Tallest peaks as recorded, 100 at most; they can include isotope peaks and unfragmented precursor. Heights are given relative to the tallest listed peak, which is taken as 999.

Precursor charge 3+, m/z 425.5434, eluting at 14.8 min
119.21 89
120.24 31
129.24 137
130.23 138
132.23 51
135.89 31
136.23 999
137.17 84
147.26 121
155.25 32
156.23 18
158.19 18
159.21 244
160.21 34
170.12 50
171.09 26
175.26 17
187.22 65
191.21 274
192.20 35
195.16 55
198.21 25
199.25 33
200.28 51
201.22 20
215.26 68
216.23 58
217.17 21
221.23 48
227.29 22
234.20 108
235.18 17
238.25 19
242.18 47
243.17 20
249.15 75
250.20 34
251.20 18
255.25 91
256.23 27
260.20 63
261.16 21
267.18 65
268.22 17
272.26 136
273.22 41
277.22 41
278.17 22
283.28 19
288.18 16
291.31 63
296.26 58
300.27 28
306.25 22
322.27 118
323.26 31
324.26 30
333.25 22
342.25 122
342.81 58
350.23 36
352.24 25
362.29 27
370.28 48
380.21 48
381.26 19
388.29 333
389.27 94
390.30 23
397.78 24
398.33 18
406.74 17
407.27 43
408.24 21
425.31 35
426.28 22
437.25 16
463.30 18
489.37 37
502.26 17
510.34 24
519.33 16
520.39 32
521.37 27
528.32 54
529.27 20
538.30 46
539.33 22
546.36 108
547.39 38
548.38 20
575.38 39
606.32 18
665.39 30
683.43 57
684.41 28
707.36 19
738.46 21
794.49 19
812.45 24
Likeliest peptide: YWLEHGTPGSK
How sure: near certain
Also possible: none
Modifications: none
Precursor mass error: -0.6 ppm
Bond coverage: 9 of 10
From protein: Chitinase-like protein EN03 isoform X1 (LOC413324, A0A7M7IRR6)
Order not shown by the fragments: Y1-W2
Explained peaks: 147.26 y1, 234.20 y2, 291.31 y3, 388.29 y4, 489.37 y5, 546.36 y6, 683.43 y7, 342.25 y7++, 812.45 y8, 350.23 b2, 129.24 y1-H2O, 130.23 y1-NH3, 370.28 y4-H2O, 322.27 a2, 136.23 Y immonium, 159.21 W immonium, 389.27 y4 iso1, 684.41 y7 iso1

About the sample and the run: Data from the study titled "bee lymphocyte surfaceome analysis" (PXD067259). In terms of species, the sample is from Apis mellifera. Recorded for this sample: material: hemocytes; extract: cell-surface tryptic shaving peptides. The peptides result from digestion with trypsin. Instrument = Orbitrap Exploris 240; fragmentation = HCD. Fragment masses are of low resolution, good to about 0.5 m/z.